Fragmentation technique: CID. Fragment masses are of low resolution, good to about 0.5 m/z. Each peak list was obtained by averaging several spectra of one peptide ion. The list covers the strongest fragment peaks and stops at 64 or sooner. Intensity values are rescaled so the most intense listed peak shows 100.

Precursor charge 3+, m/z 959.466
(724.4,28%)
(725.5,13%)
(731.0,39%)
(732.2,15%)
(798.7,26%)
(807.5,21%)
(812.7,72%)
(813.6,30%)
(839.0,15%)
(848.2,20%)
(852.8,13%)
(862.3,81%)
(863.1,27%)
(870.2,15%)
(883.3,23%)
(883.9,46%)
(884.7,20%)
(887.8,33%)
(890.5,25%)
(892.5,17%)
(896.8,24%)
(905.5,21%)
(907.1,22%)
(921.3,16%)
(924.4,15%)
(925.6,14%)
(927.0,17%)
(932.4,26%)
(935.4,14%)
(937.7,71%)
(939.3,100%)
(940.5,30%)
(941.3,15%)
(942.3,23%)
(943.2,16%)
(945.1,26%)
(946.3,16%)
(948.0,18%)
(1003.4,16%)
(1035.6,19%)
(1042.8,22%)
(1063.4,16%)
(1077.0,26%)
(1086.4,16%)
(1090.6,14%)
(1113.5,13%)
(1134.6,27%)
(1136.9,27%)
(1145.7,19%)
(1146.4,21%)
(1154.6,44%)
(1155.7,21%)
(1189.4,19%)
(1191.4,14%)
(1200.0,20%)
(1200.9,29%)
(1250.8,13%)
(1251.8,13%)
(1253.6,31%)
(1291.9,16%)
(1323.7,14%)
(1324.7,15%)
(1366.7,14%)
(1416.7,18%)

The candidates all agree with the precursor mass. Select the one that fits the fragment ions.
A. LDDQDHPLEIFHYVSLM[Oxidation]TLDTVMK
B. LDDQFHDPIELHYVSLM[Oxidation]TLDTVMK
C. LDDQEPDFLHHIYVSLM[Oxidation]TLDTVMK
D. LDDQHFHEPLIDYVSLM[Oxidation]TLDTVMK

A (LDDQDHPLEIFHYVSLM[Oxidation]TLDTVMK).

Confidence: 0.98
Fragment matches:
| m/z | ion |
|---|---|
| 862.3 | b14^2 |
| 812.7 | b13^2 |
| 883.9 | y22^3 |
| 1154.6 | y10 |
| 731.0 | b12^2 |
| 1253.6 | y11 |
| 724.4 | b6 |
| 1077.0 | y18^2 or b18-18^2 |
| 807.5 | y7 |
| 905.5 | b15^2 |
| 1155.7 | y10 isotope |
| 1200.0 | b20^2 |
| 1035.6 | b17^2 |
| 1145.7 | y19^2 |
| 1416.7 | y12 |
| 1063.4 | b9 |
| 1324.7 | y22^2 |
| 1323.7 | b11 |
| 1250.8 | b21^2 |
| 725.5 | b6 isotope |